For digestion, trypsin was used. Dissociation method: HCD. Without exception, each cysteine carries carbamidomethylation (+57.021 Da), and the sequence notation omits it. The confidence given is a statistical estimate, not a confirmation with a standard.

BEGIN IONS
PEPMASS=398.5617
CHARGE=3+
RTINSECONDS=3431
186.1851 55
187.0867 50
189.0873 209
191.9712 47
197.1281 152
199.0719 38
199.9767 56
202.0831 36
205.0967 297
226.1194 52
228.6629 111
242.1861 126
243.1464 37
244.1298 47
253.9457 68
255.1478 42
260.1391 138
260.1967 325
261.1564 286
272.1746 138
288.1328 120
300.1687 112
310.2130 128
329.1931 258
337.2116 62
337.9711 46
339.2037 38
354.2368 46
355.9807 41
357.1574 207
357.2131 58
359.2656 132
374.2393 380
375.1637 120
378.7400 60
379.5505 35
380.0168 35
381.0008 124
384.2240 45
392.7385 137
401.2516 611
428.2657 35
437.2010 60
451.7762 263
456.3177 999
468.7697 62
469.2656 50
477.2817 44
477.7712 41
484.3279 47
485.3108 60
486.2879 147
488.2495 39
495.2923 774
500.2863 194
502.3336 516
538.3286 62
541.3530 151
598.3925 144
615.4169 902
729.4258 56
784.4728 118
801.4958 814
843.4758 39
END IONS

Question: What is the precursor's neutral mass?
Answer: M = (m/z − 1.00728) × 3 = 1192.663 Da.

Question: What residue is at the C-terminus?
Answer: Lysine, i.e. K.

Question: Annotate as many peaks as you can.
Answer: 261.16 is y2 +NK; 374.24 is y3 +L; 502.33 is y4 +K; 615.42 is y5 +L; 801.50 is y6 +W; 401.25 is y6++; 451.78 is y7++ +T; 495.29 is y8++ +S; 379.55 is y9+++ +F; 205.10 is b2 +GF; 243.15 is y2-H2O; 244.13 is y2-NH3; 357.21 is y3-NH3; 485.31 is y4-NH3; 598.39 is y5-NH3; 784.47 is y6-NH3; 392.74 is y6-NH3++; 486.29 is y8-H2O++; 187.09 is b2-H2O; 375.16 is b4-H2O; 189.09 is internal-ST; 242.19 is internal-LK; 260.14 is internal-TW-CO; 272.17 is internal-WL-CO; 288.13 is internal-TW; 300.17 is internal-WL; 428.27 is internal-WLK; 488.25 is internal-STWL

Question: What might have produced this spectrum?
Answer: GFSTWLKLNK, 99%